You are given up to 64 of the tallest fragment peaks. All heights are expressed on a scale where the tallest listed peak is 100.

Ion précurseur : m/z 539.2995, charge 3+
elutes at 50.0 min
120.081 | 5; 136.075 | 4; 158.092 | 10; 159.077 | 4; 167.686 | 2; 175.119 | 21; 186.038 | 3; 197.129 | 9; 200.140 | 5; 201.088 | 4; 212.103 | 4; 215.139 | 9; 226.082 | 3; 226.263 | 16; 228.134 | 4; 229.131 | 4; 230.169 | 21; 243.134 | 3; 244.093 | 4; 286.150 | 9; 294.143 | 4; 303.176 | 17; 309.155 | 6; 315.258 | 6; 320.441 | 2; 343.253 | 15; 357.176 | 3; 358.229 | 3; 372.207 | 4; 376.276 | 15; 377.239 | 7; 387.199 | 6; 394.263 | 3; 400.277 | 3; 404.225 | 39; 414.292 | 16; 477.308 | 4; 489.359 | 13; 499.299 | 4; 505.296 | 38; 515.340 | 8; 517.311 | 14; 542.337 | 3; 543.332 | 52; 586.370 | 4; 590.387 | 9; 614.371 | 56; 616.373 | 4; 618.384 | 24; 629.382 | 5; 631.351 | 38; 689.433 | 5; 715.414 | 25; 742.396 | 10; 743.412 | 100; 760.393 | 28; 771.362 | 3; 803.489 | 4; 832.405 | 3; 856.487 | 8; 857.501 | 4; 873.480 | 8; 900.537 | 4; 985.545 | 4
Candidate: [+229.1629]-IAEAEIENLTGAR [almost certain, 99%]
PTMs: a TMT 6/10/11-plex tag on the N-terminus | Mass error: -0.8 ppm | Share of listed intensity explained: 72% | Bonds covered: 11 of 12 | Species: Homo sapiens | Residues the ladder does not order: G11-A12
Fragment annotation: {"y1-NH3": 158.092, "internal-TG": 159.077, "y1": 175.119, "internal-LT-H2O": 197.129, "internal-NL-CO": 200.140, "internal-AE": 201.088, "internal-LT": 215.139, "internal-EN-H2O": 226.082, "internal-NL": 228.134, "y2-NH3": 229.131, "cleaved tag": 230.169, "internal-EI": 243.134, "internal-EN": 244.093, "y3-NH3": 286.150, "y3": 303.176, "a1": 315.258, "b1": 343.253, "internal-IEN": 357.176, "y4-NH3": 387.199, "y4": 404.225, "b2": 414.292, "y5-H2O": 499.299, "a3": 515.340, "y5": 517.311, "b3": 543.332, "b4": 614.371, "y6": 631.351, "a5": 715.414, "b5": 743.412, "y7": 760.393, "b6": 856.487, "y8": 873.480, "b7": 985.545}

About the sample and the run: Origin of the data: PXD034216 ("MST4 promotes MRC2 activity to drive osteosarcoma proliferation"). The sample was obtained from Homo sapiens. Experimental condition: strain: SaOS-2; material: osteosarcoma cells; tmt mix: MST4 overexpression and empty vector control, three replicates each. Digestion was done with trypsin. Recorded with HCD fragmentation (instrument: Orbitrap Fusion).